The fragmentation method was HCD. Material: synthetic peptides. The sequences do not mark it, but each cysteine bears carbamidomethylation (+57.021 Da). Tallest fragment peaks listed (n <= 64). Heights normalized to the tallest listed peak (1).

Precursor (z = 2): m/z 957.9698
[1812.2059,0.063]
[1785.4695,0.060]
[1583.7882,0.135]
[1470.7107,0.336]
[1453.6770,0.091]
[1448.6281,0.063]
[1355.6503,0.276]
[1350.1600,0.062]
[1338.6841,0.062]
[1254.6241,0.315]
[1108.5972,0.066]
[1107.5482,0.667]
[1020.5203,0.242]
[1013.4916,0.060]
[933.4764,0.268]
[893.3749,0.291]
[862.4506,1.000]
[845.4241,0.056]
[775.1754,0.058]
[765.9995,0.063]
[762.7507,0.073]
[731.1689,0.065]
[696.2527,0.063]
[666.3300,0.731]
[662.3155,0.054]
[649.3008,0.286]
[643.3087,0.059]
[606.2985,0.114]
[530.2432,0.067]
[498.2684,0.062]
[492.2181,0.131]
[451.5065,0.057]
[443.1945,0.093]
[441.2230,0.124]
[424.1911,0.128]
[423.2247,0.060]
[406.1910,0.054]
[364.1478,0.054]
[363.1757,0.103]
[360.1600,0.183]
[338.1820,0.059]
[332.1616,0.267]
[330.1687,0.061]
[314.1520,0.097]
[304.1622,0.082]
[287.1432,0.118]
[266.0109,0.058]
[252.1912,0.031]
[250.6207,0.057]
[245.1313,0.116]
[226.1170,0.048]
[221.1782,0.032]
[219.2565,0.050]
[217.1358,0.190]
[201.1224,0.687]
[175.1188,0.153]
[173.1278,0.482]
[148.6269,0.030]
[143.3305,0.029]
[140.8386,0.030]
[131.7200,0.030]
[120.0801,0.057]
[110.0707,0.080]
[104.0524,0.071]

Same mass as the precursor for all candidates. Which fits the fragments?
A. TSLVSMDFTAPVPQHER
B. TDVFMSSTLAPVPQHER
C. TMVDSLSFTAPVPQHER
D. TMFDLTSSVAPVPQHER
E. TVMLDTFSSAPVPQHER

Result: E, TVMLDTFSSAPVPQHER. Matched b and y ions: 6 for A, 6 for B, 8 for C, 6 for D and 14 for E.

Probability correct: 99%
Marked peaks: 104.0524 -> Imm-M, 110.0707 -> Imm-H, 120.0801 -> Imm-F, 173.1278 -> a2, 175.1188 -> y1, 201.1224 -> b2, 217.1358 -> internal ML-CO, 226.1170 -> internal PQ, 245.1313 -> internal ML, 304.1622 -> y2, 314.1520 -> b3-H2O, 332.1616 -> b3, 360.1600 -> internal MLD, 363.1757 -> internal PQH, 364.1478 -> internal DTF, 424.1911 -> y3-NH3, 441.2230 -> y3, 492.2181 -> internal PQHE, 643.3087 -> b6-H2O, 649.3008 -> y5-NH3, 666.3300 -> y5, 845.4241 -> y7-NH3, 862.4506 -> y7, 933.4764 -> y8, 1020.5203 -> y9, 1107.5482 -> y10, 1254.6241 -> y11, 1355.6503 -> y12, 1453.6770 -> y13-NH3, 1470.7107 -> y13, 1583.7882 -> y14